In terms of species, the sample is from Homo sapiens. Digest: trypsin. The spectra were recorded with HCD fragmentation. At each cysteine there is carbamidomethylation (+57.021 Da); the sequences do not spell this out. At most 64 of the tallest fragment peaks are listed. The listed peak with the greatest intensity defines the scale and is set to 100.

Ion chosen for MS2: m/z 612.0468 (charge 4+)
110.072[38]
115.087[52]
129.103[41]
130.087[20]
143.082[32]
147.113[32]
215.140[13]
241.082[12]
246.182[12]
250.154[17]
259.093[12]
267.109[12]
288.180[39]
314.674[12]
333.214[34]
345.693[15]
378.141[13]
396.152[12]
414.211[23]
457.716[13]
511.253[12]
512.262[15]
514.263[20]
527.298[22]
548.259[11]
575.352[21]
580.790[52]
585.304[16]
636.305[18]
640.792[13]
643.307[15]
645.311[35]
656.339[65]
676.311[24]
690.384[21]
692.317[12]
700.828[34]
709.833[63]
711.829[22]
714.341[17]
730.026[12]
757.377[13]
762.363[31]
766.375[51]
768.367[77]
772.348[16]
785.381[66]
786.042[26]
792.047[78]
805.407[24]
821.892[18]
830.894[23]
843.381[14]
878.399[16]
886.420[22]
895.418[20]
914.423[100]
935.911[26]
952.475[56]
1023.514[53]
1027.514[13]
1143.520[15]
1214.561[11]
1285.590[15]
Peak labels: y1 +K = 147.113, y2 +V = 246.182, y3 +S = 333.214, y5 +NK = 575.352, y5 2+ = 288.180, y6 +D = 690.384, y6 2+ = 345.693, y7 +D = 805.407, y8 +F = 952.475, y9 +A = 1023.514, y9 2+ = 512.262, y10 2+ +H = 580.790, y11 2+ +E = 645.311, y12 2+ +E = 709.833, y13 2+ +I = 766.375, y13 3+ = 511.253, y14 2+ +E = 830.894, y15 2+ +E = 895.418, y18 3+ +RLE = 730.026, y19 3+ +D = 768.367, y20 3+ +A = 792.047, b2 +AA = 143.082, b4 +DR = 414.211, b5 +L = 527.298, b6 +E = 656.339, b7 +E = 785.381, b8 +E = 914.423, b8 2+ = 457.716, b9 +I = 1027.514, b9 2+ = 514.263, b11 +EE = 1285.590, b11 2+ = 643.307, b12 2+ +H = 711.829, b15 2+ +AFD = 878.399, b16 2+ +D = 935.911, y1-H2O = 129.103, y1-NH3 = 130.087, y11-H2O 2+ = 636.305, y12-H2O 2+ = 700.828, y13-H2O 2+ = 757.377, y14-H2O 2+ = 821.892, y15-H2O 2+ = 886.420, a2 = 115.087, EE-H2O internal = 241.082, EE internal = 259.093, EH internal = 267.109, EEH-H2O internal = 378.141, EEH internal = 396.152, immonium H = 110.072
Hits: {"AADRLEEEIEEHAFDDNKSVK": 0.99}
PTMs: none; Elemental formula: C103H161N29O40; Explained intensity: 86%; Bonds covered: 19 of 20; From protein: Transmembrane and coiled-coil domain-containing protein 3 (TMCO3, Q6UWJ1); Location: 190-210; Protein's organism: Homo sapiens; Observed mass: 2444.158 Da; Order not fixed by the main ion series: N17-K18